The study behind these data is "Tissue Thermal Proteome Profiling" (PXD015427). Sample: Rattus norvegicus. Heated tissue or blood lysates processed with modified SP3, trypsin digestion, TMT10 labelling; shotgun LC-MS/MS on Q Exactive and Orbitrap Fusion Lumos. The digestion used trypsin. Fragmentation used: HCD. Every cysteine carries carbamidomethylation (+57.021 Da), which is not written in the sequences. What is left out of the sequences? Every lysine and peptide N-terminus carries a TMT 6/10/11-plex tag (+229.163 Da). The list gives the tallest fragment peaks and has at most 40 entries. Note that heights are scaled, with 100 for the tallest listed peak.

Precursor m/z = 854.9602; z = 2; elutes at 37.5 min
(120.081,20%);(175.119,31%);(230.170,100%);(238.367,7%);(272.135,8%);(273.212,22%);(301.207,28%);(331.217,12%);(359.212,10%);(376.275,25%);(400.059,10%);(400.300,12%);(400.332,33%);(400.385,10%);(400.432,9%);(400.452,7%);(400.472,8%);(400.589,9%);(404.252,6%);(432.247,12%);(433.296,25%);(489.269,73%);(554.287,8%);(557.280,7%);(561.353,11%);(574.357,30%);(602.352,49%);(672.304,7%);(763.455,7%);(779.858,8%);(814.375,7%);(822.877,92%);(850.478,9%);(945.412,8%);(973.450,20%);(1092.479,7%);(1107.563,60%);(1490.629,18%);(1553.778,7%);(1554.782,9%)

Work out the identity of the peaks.
m/z 376.28: y1
m/z 433.30: y2
m/z 561.35: y3
m/z 763.46: y5
m/z 850.48: y6
m/z 1107.56: y8
m/z 554.29: y8++
m/z 301.21: b1
m/z 432.25: b2
m/z 489.27: b3
m/z 602.35: b4
m/z 273.21: a1
m/z 404.25: a2
m/z 574.36: a4
m/z 230.17: cleaved tag

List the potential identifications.
1. AMGLPCSTTQGK [very high, 99%]

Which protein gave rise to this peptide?
Alpha-mannosidase 2 (Man2a1, P28494), residues 1087 to 1098.

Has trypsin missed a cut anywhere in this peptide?
Zero.

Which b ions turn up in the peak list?
b1, b2, b3 and b4.